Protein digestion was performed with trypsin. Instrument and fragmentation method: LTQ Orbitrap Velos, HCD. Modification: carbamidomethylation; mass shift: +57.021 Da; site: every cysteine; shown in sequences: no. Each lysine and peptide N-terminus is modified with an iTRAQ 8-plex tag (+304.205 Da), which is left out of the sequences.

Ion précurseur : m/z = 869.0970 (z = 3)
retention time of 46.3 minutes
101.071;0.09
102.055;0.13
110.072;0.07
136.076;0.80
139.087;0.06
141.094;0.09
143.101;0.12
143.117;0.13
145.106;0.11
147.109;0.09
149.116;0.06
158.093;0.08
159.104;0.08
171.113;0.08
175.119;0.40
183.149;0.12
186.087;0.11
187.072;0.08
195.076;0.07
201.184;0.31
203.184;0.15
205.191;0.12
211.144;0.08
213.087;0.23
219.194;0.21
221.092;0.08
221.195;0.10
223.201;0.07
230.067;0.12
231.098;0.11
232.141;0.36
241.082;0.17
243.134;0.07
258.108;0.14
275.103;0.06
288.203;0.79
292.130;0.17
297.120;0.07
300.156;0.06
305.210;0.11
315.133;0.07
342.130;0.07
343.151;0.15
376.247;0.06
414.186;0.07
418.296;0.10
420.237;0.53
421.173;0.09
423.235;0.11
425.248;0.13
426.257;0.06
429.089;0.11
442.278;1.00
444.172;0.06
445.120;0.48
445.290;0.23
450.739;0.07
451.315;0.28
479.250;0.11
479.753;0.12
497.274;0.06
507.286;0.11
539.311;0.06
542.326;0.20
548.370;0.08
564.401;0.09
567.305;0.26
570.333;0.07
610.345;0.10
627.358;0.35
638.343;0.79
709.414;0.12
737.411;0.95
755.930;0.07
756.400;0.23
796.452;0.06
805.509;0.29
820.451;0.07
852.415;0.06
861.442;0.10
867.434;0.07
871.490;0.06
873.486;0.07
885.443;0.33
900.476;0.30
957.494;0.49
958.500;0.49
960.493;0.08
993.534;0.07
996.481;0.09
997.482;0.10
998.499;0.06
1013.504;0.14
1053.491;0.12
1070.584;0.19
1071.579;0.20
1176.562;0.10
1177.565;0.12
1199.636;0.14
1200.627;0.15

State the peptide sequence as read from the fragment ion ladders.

Precursor m/z = 869.0970, charge = 3+, neutral mass = 2604.269 Da.

y series from the C-terminal end, starting value H2O + H+ (19.018):
y1 175.119: +156.101 = R
y2 232.141: +57.022 = G
y4 442.278: +210.137 = a gap, perhaps L/I + P
y5 570.333: +128.055 = Q
y6 627.358: +57.025 = G
y7 756.400: +129.042 = E
y8 885.443: +129.043 = E
y9 1013.504: +128.061 = Q
y10 1176.562: +163.058 = Y
MH+ - last y ion: 1428.71 = residues left unassigned

b series, N-terminal end first, starting from the mass of a proton (1.007):
b1 420.237: +419.230 = D with the terminal +304.21
b2 567.305: +147.068 = F
b3 638.343: +71.038 = A
b4 737.411: +99.068 = V
b5 900.476: +163.065 = Y
b6 957.494: +57.018 = G
b7 1070.584: +113.090 = L/I
b8 1199.636: +129.052 = E

Between the cleavages of b 1199.636 and y 1176.562, by the precursor mass: 230.09 = a gap, perhaps E + T

Reading, N- to C-terminus: DFAVYGLE(230.09 Da)YQEEGQ(210.137 Da)GR (unresolved stretches are given as masses). Any L could be I.

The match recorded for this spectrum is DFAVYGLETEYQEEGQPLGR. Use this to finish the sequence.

230.09 = TE (calculated 230.090)
210.137 = PL (calculated 210.137)
Calculated mass 2604.265 Da; observed 2604.269 Da.

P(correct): 0.99
Assignments: Q immonium (101.071), E immonium (102.055), Y immonium (136.076), internal-AV-CO (143.117), y1-NH3 (158.093), internal-AV (171.113), y1 (175.119), internal-PL-CO (183.149), internal-GQ (186.087), internal-EG (187.072), internal-PL (211.144), internal-ET-H2O (213.087), internal-YG (221.092), internal-ET (231.098), y2 (232.141), internal-LE (243.134), internal-QE (258.108), internal-YQ (292.130), internal-EGQ-H2O (297.120), internal-GLE (300.156), cleaved tag (305.210), internal-EGQ (315.133), b1 (420.237), internal-EYQ (421.173), y4-NH3 (425.248), y4-NH3 M+1 (426.257), y4 (442.278), internal-QEEG (444.172), a2 (539.311), b2 (567.305), y5 (570.333), a3 (610.345), y6 (627.358), b3 (638.343), a4 (709.414), b4 (737.411), y7 (756.400), y8-H2O (867.434), y8 (885.443), b5 (900.476), b6 (957.494), b6 M+1 (958.500), y9-NH3 (996.481), y9-NH3 M+1 (997.482), y9-NH3 M+2 (998.499), y9 (1013.504), b7 (1070.584), b7 M+1 (1071.579), y10 (1176.562), y10 M+1 (1177.565), b8 (1199.636), b8 M+1 (1200.627)